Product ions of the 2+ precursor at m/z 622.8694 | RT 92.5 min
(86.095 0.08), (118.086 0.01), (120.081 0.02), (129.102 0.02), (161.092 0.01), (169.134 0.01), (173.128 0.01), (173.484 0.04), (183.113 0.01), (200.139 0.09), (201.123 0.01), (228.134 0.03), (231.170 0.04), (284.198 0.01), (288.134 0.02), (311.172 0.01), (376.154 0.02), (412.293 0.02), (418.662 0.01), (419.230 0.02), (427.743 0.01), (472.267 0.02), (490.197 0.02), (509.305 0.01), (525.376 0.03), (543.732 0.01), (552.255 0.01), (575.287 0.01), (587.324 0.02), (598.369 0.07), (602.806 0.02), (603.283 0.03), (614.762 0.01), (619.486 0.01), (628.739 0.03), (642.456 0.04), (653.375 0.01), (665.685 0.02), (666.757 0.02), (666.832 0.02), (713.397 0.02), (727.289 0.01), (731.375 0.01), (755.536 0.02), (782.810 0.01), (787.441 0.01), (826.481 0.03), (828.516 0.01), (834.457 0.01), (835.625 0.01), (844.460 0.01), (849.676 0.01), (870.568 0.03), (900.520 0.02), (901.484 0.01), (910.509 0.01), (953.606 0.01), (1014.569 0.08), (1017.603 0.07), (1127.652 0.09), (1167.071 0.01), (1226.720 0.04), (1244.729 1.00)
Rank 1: NLM[Oxidation]DIKIGLLV
Conf.: 85%
Other candidates: NIM[Oxidation]DIKIGLLV, probability 15%
Leucine and isoleucine cannot be told apart here.
Modified residues: oxidation on M3 | Formula: C56H101N13O16S | Error: +2.6 ppm | Explained intensity: 71% | Backbone bonds with an ion: 9 of 10 | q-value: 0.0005
Assigned peaks for the leading candidate:
- Imm-L/I, 86.095
- y_1, 118.086
- a_2, 200.139
- b_2, 228.134
- y_2, 231.170
- int IGL, 284.198
- b_3-CH4SO, 311.172
- int LM[Oxidation]D, 376.154
- int IKIG, 412.293
- b_4, 490.197
- y_9++, 509.305
- a_5, 575.287
- b_5, 603.283
- y_6, 642.456
- b_6, 731.375
- y_7, 755.536
- b_7, 844.460
- y_8, 870.568
- b_8, 901.484
- y_9-CH4SO, 953.606
- b_9, 1014.569
- y_9, 1017.603
- b_10, 1127.652
- precursor, 1244.729

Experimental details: The biological material was derived from Homo sapiens. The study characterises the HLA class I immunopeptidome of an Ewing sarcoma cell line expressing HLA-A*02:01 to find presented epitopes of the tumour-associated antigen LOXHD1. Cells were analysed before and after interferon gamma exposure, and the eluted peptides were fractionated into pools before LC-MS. Sample conditions: run type: fraction series; strain: SK-N-MC expressing HLA-A*02:01; material: cells; health: Ewing sarcoma; treatment: untreated; extract: HLA class I peptides (bb7.2 immunoprecipitation); fraction: 9. These peptides were analyzed without prior protease digestion. Instrument: Orbitrap Fusion.